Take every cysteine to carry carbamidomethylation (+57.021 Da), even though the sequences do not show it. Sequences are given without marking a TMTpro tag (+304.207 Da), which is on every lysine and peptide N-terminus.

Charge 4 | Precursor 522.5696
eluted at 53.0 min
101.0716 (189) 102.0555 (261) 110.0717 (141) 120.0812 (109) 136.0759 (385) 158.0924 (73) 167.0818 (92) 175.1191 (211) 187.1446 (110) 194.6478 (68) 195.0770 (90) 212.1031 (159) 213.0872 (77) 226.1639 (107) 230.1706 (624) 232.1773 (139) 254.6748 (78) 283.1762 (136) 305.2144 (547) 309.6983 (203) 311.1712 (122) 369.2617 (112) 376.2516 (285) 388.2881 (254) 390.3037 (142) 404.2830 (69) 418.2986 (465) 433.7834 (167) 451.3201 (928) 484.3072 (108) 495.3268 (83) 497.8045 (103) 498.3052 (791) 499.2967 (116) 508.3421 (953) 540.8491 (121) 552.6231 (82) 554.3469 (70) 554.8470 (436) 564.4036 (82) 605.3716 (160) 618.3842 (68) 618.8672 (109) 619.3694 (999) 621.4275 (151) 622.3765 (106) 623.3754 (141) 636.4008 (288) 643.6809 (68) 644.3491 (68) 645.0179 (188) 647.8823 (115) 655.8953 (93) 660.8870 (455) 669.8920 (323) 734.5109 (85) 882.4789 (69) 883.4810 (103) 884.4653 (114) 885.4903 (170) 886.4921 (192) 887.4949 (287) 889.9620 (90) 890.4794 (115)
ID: KEELETLQGK (99%)
PTMs: only the fixed ones
Elemental formula: C74[13C]21H162N16[15N]6O28
Theoretical neutral mass: 2086.2456 Da
Mass error: +1.8 ppm
Cleavages seen: 9 of 9
Measured neutral mass: 2086.249 Da
Order not fixed by the main ion series: none
Fragment matches:
101.0716 (189)[imm Q] 102.0555 (261)[imm E] 110.0717 (141)[unknown] 120.0812 (109)[unknown] 136.0759 (385)[unknown] 158.0924 (73)[unknown] 167.0818 (92)[unknown] 175.1191 (211)[unknown] 187.1446 (110)[unknown] 194.6478 (68)[unknown] 195.0770 (90)[unknown] 212.1031 (159)[unknown] 213.0872 (77)[unknown] 226.1639 (107)[y1 2+] 230.1706 (624)[unknown] 232.1773 (139)[unknown] 254.6748 (78)[y2 2+] 283.1762 (136)[unknown] 305.2144 (547)[intact tag] 309.6983 (203)[unknown] 311.1712 (122)[unknown] 369.2617 (112)[b1 2+] 376.2516 (285)[unknown] 388.2881 (254)[unknown] 390.3037 (142)[unknown] 404.2830 (69)[unknown] 418.2986 (465)[unknown] 433.7834 (167)[b2 2+] 451.3201 (928)[y1] 484.3072 (108)[unknown] 495.3268 (83)[unknown] 497.8045 (103)[unknown] 498.3052 (791)[b3 2+] 499.2967 (116)[unknown] 508.3421 (953)[y2] 540.8491 (121)[unknown] 552.6231 (82)[unknown] 554.3469 (70)[unknown] 554.8470 (436)[b4 2+] 564.4036 (82)[unknown] 605.3716 (160)[unknown] 618.3842 (68)[unknown] 618.8672 (109)[unknown] 619.3694 (999)[b5 2+] 621.4275 (151)[unknown] 622.3765 (106)[unknown] 623.3754 (141)[unknown] 636.4008 (288)[y3] 643.6809 (68)[unknown] 644.3491 (68)[unknown] 645.0179 (188)[unknown] 647.8823 (115)[unknown] 655.8953 (93)[unknown] 660.8870 (455)[b6-H2O 2+] 669.8920 (323)[b6 2+] 734.5109 (85)[unknown] 882.4789 (69)[unknown] 883.4810 (103)[unknown] 884.4653 (114)[unknown] 885.4903 (170)[unknown] 886.4921 (192)[unknown] 887.4949 (287)[unknown] 889.9620 (90)[unknown] 890.4794 (115)[unknown]

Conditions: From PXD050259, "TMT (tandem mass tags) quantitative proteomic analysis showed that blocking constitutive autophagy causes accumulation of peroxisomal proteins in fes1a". Sampled organism(s): Arabidopsis thaliana. Experimental condition: material: seedlings; medium: MS solid medium. Protein cleavage by trypsin. The instrument was Q Exactive HF, and the fragmentation method was HCD.